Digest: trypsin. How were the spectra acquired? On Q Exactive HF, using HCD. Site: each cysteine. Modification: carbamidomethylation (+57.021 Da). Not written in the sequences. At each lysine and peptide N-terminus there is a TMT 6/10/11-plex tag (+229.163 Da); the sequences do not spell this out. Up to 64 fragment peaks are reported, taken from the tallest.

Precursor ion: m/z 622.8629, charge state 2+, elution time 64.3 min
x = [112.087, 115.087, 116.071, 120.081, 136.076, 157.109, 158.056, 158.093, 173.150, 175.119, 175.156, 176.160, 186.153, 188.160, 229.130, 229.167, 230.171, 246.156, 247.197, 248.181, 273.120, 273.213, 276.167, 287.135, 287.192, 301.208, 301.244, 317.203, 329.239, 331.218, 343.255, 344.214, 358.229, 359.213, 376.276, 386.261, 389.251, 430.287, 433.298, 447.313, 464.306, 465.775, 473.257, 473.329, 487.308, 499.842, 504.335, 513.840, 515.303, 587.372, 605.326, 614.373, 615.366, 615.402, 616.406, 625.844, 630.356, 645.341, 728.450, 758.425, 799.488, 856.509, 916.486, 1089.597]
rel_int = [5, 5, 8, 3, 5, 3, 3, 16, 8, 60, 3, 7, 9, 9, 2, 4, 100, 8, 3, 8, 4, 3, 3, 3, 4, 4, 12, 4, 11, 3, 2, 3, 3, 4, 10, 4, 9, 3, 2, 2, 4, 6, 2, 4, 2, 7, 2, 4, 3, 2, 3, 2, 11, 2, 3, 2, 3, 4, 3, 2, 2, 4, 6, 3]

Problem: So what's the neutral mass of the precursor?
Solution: The calculation (m/z − 1.00728) × 2 returns 1243.711 Da.

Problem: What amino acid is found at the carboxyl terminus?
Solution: The residue is arginine (R).

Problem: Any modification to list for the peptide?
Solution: Negative.

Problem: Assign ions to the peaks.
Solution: 175.119 y1+, 630.356 y6+, 916.486 y9+, 329.239 b1+, 430.287 b2+, 487.308 b3+, 615.366 b4+, 728.450 b5+, 799.488 b6+, 856.509 b7+, 157.109 y1-H2O+, 158.093 y1-NH3+, 273.120 y2-NH3+, 301.244 a1+, 587.372 a4+, 287.135 internal TGQ, 112.087 imm R-NH3, 230.171 tag ion

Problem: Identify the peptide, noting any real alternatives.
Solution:
* VTGQLAGVDR: confident

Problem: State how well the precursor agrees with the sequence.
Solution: From the calculated m/z, 622.8616, an error of +2.0 ppm follows.

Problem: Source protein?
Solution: Glutaredoxin domain-containing protein (EMIHUDRAFT_46720, R1BRG6), residues 116 to 125.

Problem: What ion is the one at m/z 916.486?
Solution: It is y9+ at m/z 916.486: the last 9 residues (TGQLAGVDR), charge 1+.